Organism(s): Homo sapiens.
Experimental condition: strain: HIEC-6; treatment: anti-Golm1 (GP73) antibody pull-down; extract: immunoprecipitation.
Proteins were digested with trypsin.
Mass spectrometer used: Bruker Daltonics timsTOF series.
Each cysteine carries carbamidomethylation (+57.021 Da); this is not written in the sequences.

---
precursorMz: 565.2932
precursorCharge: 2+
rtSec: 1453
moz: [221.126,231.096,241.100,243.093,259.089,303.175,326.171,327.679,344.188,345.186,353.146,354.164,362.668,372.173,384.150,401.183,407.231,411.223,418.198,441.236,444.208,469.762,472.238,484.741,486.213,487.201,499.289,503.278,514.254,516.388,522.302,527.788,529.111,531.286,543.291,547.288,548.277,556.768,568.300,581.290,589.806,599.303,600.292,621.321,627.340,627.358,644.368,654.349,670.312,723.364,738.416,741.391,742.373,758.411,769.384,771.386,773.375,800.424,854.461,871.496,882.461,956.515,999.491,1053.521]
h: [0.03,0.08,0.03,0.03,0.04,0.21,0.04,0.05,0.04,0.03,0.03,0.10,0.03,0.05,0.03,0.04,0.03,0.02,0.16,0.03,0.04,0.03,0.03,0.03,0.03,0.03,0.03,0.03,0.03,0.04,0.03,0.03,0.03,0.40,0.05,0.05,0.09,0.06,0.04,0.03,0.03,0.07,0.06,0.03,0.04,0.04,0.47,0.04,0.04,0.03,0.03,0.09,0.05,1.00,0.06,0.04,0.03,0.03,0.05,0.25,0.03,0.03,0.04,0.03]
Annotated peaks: {"303.175": "y2", "418.198": "y3", "531.286": "y4", "644.368": "y5", "758.411": "y6", "871.496": "y7", "259.089": "b2", "372.173": "b3", "486.213": "b4", "599.303": "b5", "401.183": "y3-NH3", "514.254": "y4-NH3", "627.340": "y5-NH3", "741.391": "y6-NH3", "854.461": "y7-NH3", "354.164": "b3-H2O", "581.290": "b5-H2O", "231.096": "a2", "344.188": "a3", "556.768": "precursor-NH3++"}
Proposed peptide: [Acetyl]-DTINLLDQR, probability 80%
Measured neutral mass: 1128.572 Da